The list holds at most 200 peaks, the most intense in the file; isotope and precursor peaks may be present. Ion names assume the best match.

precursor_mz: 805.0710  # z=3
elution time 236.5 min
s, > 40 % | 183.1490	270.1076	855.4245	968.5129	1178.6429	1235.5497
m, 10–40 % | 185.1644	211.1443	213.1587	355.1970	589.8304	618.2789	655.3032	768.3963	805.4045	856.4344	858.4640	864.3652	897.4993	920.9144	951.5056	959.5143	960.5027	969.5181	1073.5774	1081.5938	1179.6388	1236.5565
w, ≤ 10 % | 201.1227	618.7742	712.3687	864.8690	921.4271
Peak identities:
| m/z | ion |
|---|---|
| 655.3032 | y_5 |
| 768.3963 | y_6 |
| 855.4245 | y_7 |
| 968.5129 | y_8 |
| 1081.5938 | y_9 |
| 1178.6429 | y_10 |
| 589.8304 | y_10^2 |
| 712.3687 | y_19^3 |
| 1235.5497 | b_11 |
| 618.2789 | b_11^2 |
| 183.1490 | int PI-CO |
| 201.1227 | int LS |
| 211.1443 | int PI |
| 270.1076 | int GDP |
| 856.4344 | y_7 isotope |
| 969.5181 | y_8 isotope |
| 1179.6388 | y_10 isotope |
| 1236.5565 | b_11 isotope |
Matches:
#1 MFKHVDAYAGDPILSLMETFK [0.90]
Mods: none; Error: +2.2 ppm; Matched intensity: 67%; Bonds covered: 7 of 20; From protein: Aminotransferase (amaC, Q88GX7); Residues: 1-21; Species: Pseudomonas putida

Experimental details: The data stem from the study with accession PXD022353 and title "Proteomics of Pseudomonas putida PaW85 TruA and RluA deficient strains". Sample organism: Pseudomonas putida KT2440. Recorded for this sample: strain: PaW85 (KT2440 isogenic); material: whole cells; genotype: wild type; medium: M9 glucose + casamino acids; time: mid-log phase. The proteins were cleaved with trypsin. The data come from LTQ Orbitrap XL.